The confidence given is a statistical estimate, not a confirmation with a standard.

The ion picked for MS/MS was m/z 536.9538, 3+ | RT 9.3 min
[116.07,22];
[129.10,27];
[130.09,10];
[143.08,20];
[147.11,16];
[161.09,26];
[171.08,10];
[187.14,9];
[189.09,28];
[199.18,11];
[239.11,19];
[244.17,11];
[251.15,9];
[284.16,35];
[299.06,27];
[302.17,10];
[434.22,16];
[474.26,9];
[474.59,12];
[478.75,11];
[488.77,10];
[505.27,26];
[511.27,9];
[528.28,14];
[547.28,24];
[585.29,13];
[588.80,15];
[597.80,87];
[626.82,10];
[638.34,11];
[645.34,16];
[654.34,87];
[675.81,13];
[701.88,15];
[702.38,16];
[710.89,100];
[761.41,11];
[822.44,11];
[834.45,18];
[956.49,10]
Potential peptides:
  STLITHQRTHTGEK: firm
Bond coverage: 8 of 13; Protein: RB-associated KRAB zinc finger protein (RBAK, Q9NYW8); Residues: 414-427; Precursor neutral mass: 1607.840 Da
Annotated peaks: y1-H2O (129.10); y1-NH3 (130.09); y1 (147.11); a2 (161.09); b2-H2O (171.08); b2 (189.09); internal-TH (239.11); b3-H2O (284.16); b3 (302.17); y4 (434.22); y12^3 (474.26); y12^3 13C (474.59); y8^2 (478.75); b9-NH3^2 (511.27); y9^2 (547.28); y10-H2O^2 (588.80); y10^2 (597.80); y11-H2O^2 (645.34); y11^2 (654.34); y12-H2O^2 (701.88); y12-NH3^2 (702.38); y12^2 (710.89); y13^2 (761.41); y8 (956.49)

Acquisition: Taxon: Homo sapiens. Experimental condition: strain: U2OS; treatment: untreated; time: 0 h; extract: His10-SUMO-2 conjugate purification (denaturing). The proteins were cleaved with trypsin. The technique used to fragment the peptides was HCD.